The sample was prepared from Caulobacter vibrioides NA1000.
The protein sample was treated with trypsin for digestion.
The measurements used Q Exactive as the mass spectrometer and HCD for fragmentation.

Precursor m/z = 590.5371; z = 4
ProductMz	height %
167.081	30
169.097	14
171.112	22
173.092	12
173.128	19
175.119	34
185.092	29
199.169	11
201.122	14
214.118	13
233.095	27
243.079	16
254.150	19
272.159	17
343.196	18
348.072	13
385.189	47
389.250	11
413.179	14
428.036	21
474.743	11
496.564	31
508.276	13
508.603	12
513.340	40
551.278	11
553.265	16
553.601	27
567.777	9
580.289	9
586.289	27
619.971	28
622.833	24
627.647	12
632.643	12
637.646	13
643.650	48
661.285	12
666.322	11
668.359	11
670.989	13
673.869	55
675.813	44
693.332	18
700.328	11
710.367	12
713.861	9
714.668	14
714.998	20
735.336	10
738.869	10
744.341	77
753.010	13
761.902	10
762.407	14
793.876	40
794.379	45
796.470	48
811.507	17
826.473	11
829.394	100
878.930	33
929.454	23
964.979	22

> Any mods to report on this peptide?
No reportable modification.

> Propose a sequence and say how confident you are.
EMGIATVAVHSEADRNSMWVR [confident, 99%]

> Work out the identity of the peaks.
171.112: GI internal
173.092: AT internal
173.128: TV-CO internal
175.119: y1
201.122: TV internal
233.095: a2
243.079: b2-H2O
254.150: ATV-H2O internal
272.159: ATV internal
343.196: GIAT internal
474.743: y7^2
496.564: y12^3
553.265: y14^3
553.601: y14^3 isotope
567.777: y9^2
586.289: y15^3
619.971: y16^3
643.650: y17^3
675.813: y11^2
735.336: y12-H2O^2
744.341: y12^2
793.876: y13^2
794.379: y13^2 isotope
829.394: y14^2
878.930: y15^2
929.454: y16^2
964.979: y17^2

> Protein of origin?
Biotin carboxylase (CCNA_01961, A0A0H3CAS3), residues 23 to 43.